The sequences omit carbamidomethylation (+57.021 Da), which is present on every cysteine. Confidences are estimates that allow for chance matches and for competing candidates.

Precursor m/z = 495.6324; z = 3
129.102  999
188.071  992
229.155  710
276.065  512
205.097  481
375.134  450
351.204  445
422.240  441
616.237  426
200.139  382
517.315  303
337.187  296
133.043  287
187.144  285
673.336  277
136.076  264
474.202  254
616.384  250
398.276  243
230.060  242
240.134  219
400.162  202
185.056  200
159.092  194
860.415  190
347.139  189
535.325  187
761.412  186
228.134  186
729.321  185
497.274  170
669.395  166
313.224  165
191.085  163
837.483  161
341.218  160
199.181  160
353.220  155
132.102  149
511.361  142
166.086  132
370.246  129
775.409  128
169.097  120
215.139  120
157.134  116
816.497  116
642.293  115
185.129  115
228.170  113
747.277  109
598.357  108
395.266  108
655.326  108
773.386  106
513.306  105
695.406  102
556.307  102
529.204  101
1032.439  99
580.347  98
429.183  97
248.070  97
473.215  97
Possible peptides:
1. INEKIAPALIAKGF (confidence 0.99)
Calculated mass: 1483.8762 Da
Mass error: -0.6 ppm
Cleavages seen: 8 of 13
From protein: Enolase (enol-1, Q27527)
Species: Caenorhabditis elegans
Peptide ends: one end was not made by the enzyme
Fragment annotation:
129.102  999 = none
188.071  992 = none
229.155  710 = none
276.065  512 = none
205.097  481 = y2-H2O
375.134  450 = none
351.204  445 = y3
422.240  441 = y4
616.237  426 = none
200.139  382 = a2
517.315  303 = none
337.187  296 = none
133.043  287 = none
187.144  285 = none
673.336  277 = none
136.076  264 = none
474.202  254 = none
616.384  250 = none
398.276  243 = none
230.060  242 = none
240.134  219 = none
400.162  202 = none
185.056  200 = none
159.092  194 = none
860.415  190 = none
347.139  189 = none
535.325  187 = y5
761.412  186 = none
228.134  186 = b2
729.321  185 = none
497.274  170 = none
669.395  166 = b6
313.224  165 = none
191.085  163 = none
837.483  161 = b8
341.218  160 = none
199.181  160 = none
353.220  155 = none
132.102  149 = none
511.361  142 = none
166.086  132 = y1
370.246  129 = none
775.409  128 = none
169.097  120 = none
215.139  120 = none
157.134  116 = none
816.497  116 = y8
642.293  115 = none
185.129  115 = none
228.170  113 = none
747.277  109 = none
598.357  108 = b5
395.266  108 = none
655.326  108 = none
773.386  106 = none
513.306  105 = none
695.406  102 = none
556.307  102 = none
529.204  101 = none
1032.439  99 = none
580.347  98 = b5-H2O
429.183  97 = none
248.070  97 = none
473.215  97 = none

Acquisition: The sample was prepared from Caenorhabditis elegans. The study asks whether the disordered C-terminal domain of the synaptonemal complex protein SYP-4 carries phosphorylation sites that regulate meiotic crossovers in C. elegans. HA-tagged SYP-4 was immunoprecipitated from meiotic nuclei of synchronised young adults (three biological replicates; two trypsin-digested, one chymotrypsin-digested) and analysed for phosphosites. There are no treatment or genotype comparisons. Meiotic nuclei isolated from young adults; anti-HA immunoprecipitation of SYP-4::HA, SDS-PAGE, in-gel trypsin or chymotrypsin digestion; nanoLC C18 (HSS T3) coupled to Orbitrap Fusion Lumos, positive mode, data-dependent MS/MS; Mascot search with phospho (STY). The sample: strain: syp-4::ha(ie29); gfp::cosa-1(meIs8); genotype: HA-tagged SYP-4, GFP-tagged COSA-1; material: meiotic nuclei from germline; time: young adult (48 hours after L1); medium: peptone-enriched nematode growth medium with E. coli OP50; treatment: bait: anti-HA antibody (SYP-4::HA); extract: anti-HA immunoprecipitation, in-gel digestion. enzyme=chymotrypsin.